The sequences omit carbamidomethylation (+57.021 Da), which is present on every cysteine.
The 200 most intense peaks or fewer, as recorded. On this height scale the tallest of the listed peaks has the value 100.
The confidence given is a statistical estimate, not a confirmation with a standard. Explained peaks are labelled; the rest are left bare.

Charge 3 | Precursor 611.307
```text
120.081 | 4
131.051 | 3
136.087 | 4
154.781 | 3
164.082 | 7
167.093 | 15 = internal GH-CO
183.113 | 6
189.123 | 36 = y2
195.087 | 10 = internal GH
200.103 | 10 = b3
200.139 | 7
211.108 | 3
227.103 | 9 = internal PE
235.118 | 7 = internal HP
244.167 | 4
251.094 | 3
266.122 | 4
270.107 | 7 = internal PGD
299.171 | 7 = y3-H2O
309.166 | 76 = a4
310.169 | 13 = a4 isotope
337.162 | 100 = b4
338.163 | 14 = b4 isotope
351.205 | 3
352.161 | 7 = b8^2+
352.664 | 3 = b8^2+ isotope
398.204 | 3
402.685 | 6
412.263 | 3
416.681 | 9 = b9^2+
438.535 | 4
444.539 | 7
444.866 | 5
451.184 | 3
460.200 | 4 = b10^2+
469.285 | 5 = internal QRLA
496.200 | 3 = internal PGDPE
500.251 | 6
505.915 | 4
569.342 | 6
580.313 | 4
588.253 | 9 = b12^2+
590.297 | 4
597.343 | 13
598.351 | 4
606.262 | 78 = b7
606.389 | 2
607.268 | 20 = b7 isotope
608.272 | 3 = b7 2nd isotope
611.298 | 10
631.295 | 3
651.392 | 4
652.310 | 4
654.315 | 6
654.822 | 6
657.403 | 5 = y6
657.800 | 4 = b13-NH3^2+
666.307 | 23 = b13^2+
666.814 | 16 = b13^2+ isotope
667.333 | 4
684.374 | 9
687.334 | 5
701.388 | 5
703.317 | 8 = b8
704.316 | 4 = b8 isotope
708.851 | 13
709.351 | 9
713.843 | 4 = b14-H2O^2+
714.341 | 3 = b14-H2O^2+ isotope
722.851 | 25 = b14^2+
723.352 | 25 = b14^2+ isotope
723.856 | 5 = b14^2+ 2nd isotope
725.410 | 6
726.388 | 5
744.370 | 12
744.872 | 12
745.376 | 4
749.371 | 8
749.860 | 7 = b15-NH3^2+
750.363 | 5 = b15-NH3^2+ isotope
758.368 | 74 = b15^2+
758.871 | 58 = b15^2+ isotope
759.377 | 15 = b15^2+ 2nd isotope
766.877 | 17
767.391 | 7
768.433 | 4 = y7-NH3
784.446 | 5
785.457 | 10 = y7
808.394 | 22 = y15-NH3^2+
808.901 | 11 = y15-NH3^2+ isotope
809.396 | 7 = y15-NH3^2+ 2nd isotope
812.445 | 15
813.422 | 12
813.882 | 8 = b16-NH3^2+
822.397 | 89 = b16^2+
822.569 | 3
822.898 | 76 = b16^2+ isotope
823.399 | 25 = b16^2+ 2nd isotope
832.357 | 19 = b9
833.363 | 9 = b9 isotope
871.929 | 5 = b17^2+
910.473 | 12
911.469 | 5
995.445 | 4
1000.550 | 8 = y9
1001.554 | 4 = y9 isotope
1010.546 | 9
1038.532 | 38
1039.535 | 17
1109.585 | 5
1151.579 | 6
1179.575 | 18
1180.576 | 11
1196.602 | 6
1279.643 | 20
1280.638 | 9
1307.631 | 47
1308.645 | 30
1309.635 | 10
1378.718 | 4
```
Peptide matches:
1) AAGHPGDPESQQRLAQVA - 0.99
PTMs: none; Formula: C76H122N26O27; Calculated mass: 1830.8973 Da; Matched intensity: 65%; Bond coverage: 13 of 17; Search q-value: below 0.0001; Measured neutral mass: 1830.899 Da; Termini: one end was not made by the enzyme; Order not shown by the fragments: A1-G3, P5-D7

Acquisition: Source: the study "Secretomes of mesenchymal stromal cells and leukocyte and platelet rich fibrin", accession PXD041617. Origin (species): Homo sapiens. Sample details: material: L-PRF conditioned medium; extract: conditioned medium, 3 kDa ultrafiltration. Digestion of the proteins employed trypsin. MS instrument: LTQ Orbitrap Elite | fragmentation: HCD.